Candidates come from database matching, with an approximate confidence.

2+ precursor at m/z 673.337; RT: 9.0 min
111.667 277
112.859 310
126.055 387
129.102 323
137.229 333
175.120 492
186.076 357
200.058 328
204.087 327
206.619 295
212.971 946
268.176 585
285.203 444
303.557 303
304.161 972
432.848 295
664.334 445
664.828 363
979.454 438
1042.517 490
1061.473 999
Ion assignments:
y_1 +R: 175.120
y_2 +E: 304.161
y_9: 1061.473
b_2 +KR: 285.203
b_9: 1042.517
b_2-NH3: 268.176
prec-H2O^2+: 664.334
prec-NH3^2+: 664.828
Peptide call: KRPETATEEER
ID confidence: 90%
Mods: none
Molecular formula: C54H92N18O22
Calculated mass: 1344.6634 Da
Matched intensity: 49%
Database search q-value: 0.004
Protein match: Solute carrier family 16 member 3 (SLC16A3, F1MXZ2)
Taxon: Bos taurus
Neutral mass: 1344.659 Da
Residues whose order the peaks leave open: K1-R2, P3-E9

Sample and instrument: The sample is from Bos taurus. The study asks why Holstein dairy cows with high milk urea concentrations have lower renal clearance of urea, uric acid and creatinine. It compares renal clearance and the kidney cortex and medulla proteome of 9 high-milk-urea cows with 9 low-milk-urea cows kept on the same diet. Conditions of this sample: strain: German Holstein; material: kidney cortex and medulla; medium: total mixed ration, 15% crude protein. Protease used: trypsin. Analysis was carried out on Q Exactive HF.